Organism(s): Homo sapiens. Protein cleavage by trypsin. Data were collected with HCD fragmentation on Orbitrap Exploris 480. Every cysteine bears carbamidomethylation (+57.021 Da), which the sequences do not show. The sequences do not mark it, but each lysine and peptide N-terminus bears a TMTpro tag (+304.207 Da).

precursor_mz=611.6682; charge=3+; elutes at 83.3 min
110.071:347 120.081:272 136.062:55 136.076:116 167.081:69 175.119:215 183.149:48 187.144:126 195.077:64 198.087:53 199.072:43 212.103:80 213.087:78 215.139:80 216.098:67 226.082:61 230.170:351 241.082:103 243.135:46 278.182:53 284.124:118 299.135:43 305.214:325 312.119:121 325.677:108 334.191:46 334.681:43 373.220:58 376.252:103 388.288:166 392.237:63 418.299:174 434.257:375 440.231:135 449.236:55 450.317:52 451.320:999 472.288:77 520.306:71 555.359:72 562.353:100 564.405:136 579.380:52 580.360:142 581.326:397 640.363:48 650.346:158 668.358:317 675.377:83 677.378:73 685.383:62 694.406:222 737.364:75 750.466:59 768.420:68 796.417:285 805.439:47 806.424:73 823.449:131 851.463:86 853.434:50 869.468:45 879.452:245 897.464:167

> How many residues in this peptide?
It contains 10 residues.

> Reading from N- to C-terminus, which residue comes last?
Lysine, symbol K.

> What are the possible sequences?
* EFSQTLENEK (prob. 99%)

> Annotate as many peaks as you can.
120.08 imm(F), 187.14 int. TL-CO, 198.09 int. SQ-H2O, 215.14 int. TL, 216.10 int. SQ, 243.14 int. LE, 305.21 cleaved tag, 434.26 b1, 451.32 y1, 562.35 y2-H2O, 580.36 y2, 581.33 b2, 640.36 a3, 650.35 b3-H2O, 668.36 b3, 677.38 y3-NH3, 694.41 y3, 768.42 a4, 796.42 b4, 805.44 y4-H2O, 806.42 y4-NH3, 823.45 y4, 869.47 a5, 879.45 b5-H2O, 897.46 b5